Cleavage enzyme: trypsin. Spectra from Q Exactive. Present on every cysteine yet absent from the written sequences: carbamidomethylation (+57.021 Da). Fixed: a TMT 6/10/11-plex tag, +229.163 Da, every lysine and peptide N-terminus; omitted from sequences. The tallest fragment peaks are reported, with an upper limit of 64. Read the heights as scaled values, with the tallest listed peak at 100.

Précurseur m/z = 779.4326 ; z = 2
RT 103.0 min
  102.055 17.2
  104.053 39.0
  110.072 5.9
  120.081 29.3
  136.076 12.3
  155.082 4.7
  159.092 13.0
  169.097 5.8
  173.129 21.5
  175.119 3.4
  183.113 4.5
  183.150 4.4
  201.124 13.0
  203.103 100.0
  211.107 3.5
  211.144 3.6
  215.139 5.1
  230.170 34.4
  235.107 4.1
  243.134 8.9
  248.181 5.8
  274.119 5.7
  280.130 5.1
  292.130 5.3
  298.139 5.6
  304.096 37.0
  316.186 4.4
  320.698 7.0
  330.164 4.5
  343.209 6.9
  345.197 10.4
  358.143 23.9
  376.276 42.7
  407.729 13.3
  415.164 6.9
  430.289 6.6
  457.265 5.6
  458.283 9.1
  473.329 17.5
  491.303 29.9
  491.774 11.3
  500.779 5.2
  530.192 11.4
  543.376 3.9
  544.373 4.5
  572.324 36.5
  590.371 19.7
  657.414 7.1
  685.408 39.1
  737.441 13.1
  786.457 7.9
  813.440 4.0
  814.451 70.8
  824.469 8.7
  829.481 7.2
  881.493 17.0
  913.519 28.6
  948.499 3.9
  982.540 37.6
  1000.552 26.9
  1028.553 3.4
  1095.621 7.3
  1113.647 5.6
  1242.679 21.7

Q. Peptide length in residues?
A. The peptide is 12 residues long.

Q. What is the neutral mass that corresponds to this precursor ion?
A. Computed: 1556.851 Da. Method: (m/z − 1.00728) × 2.

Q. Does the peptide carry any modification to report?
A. None to report.

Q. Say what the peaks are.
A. 203.10 -> y2, 316.19 -> y3, 345.20 -> b1, 458.28 -> b2, 572.32 -> b3, 685.41 -> b4, 814.45 -> b5, 913.52 -> b6, 1000.55 -> b7, 1242.68 -> b9, 982.54 -> b7-H2O, 1095.62 -> b8-H2O, 430.29 -> a2, 657.41 -> a4, 786.46 -> a5, 173.13 -> SI-CO internal, 183.11 -> SI-H2O internal, 183.15 -> LP-CO internal, 201.12 -> SI internal, 211.14 -> LP internal, 215.14 -> LE-CO internal, 243.13 -> LE internal, 330.16 -> SIE internal, 102.06 -> imm(E), 230.17 -> tag ion

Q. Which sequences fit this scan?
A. DLNLEVSIELPS
Reliability: very high, 99%

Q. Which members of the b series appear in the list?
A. b1, b2, b3, b4, b5, b6, b7 and b9.

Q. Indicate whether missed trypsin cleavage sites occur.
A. No, none.

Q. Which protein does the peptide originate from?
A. Complement C3 (C3, A0ABI8ASK7), residues 1369 to 1380.